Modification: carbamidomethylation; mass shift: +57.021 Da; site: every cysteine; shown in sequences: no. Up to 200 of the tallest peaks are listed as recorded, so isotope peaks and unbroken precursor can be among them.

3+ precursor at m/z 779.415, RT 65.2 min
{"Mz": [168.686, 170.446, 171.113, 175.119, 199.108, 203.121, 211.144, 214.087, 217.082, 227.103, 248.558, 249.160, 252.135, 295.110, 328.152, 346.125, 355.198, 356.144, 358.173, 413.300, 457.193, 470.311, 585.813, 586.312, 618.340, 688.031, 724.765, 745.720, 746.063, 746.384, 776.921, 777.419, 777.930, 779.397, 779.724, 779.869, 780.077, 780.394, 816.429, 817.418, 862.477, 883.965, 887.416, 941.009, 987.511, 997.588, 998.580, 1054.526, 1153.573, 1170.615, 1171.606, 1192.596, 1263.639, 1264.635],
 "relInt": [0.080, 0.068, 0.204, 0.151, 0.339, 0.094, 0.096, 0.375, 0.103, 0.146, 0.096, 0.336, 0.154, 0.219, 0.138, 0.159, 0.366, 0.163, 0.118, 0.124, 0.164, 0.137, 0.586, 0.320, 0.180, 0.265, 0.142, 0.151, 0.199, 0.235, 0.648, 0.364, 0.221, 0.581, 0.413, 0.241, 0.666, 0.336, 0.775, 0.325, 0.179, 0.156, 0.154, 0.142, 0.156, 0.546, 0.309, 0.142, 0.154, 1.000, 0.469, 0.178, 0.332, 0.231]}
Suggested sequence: TPEEIDVPATIPEKPGELSASR 90%
Modified residues: none; Formula: C101H166N26O37; Monoisotopic mass: 2335.1907 Da; Source protein: Ras-specific guanine nucleotide-releasing factor 1 (Rasgrf1, P27671); Location: 798-819; Stretches of unproven order: D6-V7, P8-I11, E13-K14, P15-S21
Fragment matches:
- a2, 171.113
- y1, 175.119
- b2, 199.108
- internal-IP, 211.144
- internal-PE, 227.103
- b3, 328.152
- internal-PEK, 355.198
- internal-PEE, 356.144
- b4, 457.193
- y11^2, 585.813
- y11^2+i, 586.312
- y21^3, 745.720
- y15^2, 776.921
- y15^2+i, 777.419
- y8, 816.429
- y17^2, 883.965
- y11-17, 1153.573
- y11, 1170.615
- b12, 1263.639
- b12+i, 1264.635

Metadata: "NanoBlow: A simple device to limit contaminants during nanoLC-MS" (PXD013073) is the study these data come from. Sample origin: Mus musculus. Recorded for this sample: material: brain tryptic digest; dose: 100 ng peptide injected. For digestion, trypsin was used. The instrument in this experiment was Q Exactive; ions were fragmented by HCD.